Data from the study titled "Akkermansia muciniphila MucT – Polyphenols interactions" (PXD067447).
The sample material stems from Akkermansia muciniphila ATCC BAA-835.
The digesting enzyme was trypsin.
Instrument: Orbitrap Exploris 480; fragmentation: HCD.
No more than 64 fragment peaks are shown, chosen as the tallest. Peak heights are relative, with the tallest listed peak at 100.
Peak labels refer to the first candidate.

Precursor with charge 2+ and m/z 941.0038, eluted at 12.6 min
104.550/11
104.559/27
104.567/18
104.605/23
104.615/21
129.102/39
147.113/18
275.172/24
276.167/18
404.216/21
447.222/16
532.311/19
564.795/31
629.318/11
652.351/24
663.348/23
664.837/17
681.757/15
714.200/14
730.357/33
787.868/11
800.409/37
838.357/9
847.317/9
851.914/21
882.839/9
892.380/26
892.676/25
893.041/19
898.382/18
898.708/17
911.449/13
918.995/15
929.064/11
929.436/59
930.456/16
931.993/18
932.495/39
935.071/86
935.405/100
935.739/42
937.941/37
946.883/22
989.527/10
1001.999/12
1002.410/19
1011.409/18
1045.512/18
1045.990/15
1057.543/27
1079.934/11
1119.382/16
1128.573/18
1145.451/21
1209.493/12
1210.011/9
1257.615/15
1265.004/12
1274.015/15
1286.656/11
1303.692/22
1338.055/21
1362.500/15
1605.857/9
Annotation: 276.167 (y2 +TR) | 1303.692 (y11) | 652.351 (y11++) | 989.527 (b9) | 1605.857 (b14) | 1286.656 (y11-NH3) | 447.222 (b4-H2O) | 931.993 (prec-H2O++) | 932.495 (prec-NH3++)
Likeliest peptide: SITYLPGKEPHPRETR
Confidence in the match: toss-up
Alternatives: n/a
Neutral mass: 1879.993 Da